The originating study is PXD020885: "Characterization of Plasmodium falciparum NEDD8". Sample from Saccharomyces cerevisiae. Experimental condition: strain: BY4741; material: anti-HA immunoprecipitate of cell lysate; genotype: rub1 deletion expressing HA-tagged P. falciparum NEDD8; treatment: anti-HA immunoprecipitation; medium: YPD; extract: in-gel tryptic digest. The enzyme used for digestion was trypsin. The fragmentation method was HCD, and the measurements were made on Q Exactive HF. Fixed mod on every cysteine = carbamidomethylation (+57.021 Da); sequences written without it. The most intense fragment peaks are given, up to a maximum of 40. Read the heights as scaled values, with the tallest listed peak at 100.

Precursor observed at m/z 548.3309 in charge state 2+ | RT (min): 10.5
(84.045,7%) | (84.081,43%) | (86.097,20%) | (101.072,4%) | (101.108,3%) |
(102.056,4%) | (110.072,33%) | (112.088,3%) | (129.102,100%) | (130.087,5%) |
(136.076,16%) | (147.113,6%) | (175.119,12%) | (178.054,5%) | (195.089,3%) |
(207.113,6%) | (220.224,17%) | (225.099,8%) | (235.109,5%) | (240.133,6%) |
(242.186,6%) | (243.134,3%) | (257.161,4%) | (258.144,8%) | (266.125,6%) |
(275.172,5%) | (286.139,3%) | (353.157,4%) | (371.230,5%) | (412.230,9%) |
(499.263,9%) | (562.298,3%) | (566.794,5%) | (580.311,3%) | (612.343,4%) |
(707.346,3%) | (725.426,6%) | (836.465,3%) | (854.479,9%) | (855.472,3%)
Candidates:
1. LKELLSHQK, probability 0.99
Molecular formula: C49H86N14O14
Theoretical neutral mass: 1094.6448 Da
Cleavages seen: 7 of 8
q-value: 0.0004
Protein match: rRNA-processing protein EBP2 (EBP2, P36049)
Protein positions: 7-15
Neutral mass: 1094.647 Da
Peaks accounted for: 129.102 = y1-H2O; 84.081 = immonium K-NH3; 110.072 = immonium H; 86.097 = immonium L/I; 499.263 = y4; 854.479 = y7; 412.230 = y3; 258.144 = y2-NH3; 84.045 = immonium E-H2O; 725.426 = y6; 242.186 = b2; 147.113 = y1; 130.087 = y1-NH3; 371.230 = b3; 275.172 = y2; 353.157 = int(SHQ); 257.161 = y2-H2O; 102.056 = immonium E; 612.343 = y5; 101.072 = immonium Q; 101.108 = immonium K; 836.465 = y7-H2O